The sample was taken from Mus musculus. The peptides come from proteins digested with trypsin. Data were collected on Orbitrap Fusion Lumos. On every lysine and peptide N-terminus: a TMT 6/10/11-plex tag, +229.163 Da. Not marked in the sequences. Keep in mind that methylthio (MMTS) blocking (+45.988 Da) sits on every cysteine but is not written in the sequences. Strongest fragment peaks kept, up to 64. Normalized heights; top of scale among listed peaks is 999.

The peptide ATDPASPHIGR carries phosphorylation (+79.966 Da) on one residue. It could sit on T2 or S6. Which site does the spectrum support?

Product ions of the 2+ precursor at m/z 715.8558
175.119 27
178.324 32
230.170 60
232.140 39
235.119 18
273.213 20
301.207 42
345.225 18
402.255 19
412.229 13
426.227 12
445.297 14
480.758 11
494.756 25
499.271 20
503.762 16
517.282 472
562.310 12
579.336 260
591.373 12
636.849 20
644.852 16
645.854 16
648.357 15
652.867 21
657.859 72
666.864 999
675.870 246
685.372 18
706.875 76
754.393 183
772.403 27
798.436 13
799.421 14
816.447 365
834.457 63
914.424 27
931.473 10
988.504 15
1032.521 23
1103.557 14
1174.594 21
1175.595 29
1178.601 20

site: S6 | peptide: ATDPAS[Phospho]PHIGR. For b2 at 402.255, b3 at 517.282 and y8 at 914.424, S6 gives a match and placement on T2 gives none.

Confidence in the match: very strong
What each peak is:
175.119: y1
230.170: intact tag
232.140: y2
235.119: int. PH
273.213: a1
301.207: b1
345.225: y3
402.255: b2
494.756: b8-H3PO4(2+)
499.271: b3-H2O
517.282: b3
562.310: y5-NH3
579.336: y5
648.357: y6-H3PO4
666.864: precursor-H3PO4(2+)
685.372: b5
754.393: b6-H3PO4
816.447: y8-H3PO4
914.424: y8
931.473: y9-H3PO4
988.504: b8-H3PO4
1032.521: y10-H3PO4